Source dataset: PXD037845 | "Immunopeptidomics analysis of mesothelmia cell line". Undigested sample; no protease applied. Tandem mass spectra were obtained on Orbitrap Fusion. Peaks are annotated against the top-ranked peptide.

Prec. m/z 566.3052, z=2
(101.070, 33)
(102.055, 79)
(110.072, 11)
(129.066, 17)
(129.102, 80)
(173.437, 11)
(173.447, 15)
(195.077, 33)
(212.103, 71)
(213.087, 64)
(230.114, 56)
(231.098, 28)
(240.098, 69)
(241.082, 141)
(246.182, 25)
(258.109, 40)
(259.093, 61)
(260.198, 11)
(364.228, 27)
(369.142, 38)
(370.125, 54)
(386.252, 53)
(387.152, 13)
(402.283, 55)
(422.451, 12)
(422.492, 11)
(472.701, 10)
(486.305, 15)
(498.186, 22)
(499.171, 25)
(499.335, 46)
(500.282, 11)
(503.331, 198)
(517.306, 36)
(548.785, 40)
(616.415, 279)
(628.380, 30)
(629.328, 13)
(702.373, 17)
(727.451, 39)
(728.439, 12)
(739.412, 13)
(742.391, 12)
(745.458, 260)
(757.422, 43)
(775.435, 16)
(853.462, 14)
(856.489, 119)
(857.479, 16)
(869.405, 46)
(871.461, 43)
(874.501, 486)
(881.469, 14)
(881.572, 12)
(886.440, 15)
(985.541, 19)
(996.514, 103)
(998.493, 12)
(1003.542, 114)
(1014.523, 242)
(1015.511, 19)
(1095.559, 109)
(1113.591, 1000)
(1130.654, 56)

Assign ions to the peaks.
y2 = 246.18, y3 = 402.28, y4 = 503.33, y5 = 616.42, y6 = 745.46, y7 = 874.50, y8 = 1003.54, b2 = 258.11, b3 = 387.15, b8 = 1014.52, y4-NH3 = 486.31, y6-H2O = 727.45, y6-NH3 = 728.44, y6-H2O(2+) = 364.23, y7-H2O = 856.49, y7-NH3 = 857.48, y8-H2O = 985.54, b2-H2O = 240.10, b2-NH3 = 241.08, b3-H2O = 369.14, b3-NH3 = 370.13, b4-H2O = 498.19, b4-NH3 = 499.17, b7-NH3 = 869.41, b8-H2O = 996.51, a1 = 101.07, a2 = 230.11, internal EE-CO = 231.10, internal EE = 259.09, internal TRK = 386.25, internal LTRK = 499.34, internal ELTR = 500.28, imm. E = 102.06

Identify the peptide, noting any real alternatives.
QEEELTRKV
Estimated probability: 0.99

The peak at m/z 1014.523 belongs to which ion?
Ion b8 is the peak at m/z 1014.523: the first 8 residues (QEEELTRK), charge 1+.

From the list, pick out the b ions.
b2, b3 and b8.